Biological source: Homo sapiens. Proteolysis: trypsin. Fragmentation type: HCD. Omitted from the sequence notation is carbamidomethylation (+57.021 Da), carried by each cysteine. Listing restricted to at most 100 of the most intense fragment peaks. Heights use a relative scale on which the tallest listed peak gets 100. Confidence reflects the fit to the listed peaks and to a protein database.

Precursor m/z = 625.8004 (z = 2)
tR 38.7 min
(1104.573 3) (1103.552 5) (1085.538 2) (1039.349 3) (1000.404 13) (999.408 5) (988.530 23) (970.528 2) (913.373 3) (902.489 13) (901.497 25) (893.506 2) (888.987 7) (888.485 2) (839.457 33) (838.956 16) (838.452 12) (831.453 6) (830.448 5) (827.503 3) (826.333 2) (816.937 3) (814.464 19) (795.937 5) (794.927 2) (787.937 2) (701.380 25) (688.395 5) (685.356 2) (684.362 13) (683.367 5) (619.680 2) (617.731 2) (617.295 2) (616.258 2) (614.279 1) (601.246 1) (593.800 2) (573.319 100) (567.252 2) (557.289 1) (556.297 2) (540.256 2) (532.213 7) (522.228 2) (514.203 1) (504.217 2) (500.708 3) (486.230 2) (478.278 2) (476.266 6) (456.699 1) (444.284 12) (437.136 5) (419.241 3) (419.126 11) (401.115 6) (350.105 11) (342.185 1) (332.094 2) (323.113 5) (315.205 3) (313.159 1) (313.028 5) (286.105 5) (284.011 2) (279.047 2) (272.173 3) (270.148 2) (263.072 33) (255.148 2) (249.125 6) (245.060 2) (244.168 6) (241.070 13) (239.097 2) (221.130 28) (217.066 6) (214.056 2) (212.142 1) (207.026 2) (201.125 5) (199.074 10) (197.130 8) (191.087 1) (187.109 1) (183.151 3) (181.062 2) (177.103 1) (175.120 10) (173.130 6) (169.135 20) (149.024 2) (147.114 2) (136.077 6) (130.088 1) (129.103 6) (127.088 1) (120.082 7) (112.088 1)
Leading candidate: M(ox)DSSIQPGPFR - very high
Error: +8.1 ppm
Explained intensity: 48%
Cleavages seen: 9 of 10
Species: Homo sapiens
Residues whose order the peaks leave open: P9-F10
Fragment assignments:
112.088 → Imm-R-NH3
120.082 → Imm-F
173.130 → internal SI-CO
175.120 → y1
199.074 → b2-CH4SO
201.125 → internal SI
245.060 → b2-H2O
263.072 → b2
286.105 → b3-CH4SO
332.094 → b3-H2O
350.105 → b3
419.126 → b4-H2O
419.241 → y3
437.136 → b4
476.266 → y4
532.213 → b5-H2O
556.297 → y5-NH3
573.319 → y5
593.800 → parent-CH4SO++
614.279 → b6-CH4SO
701.380 → y6
814.464 → y7
901.497 → y8
970.528 → y9-H2O
988.530 → y9
1085.538 → y10-H2O
1103.552 → y10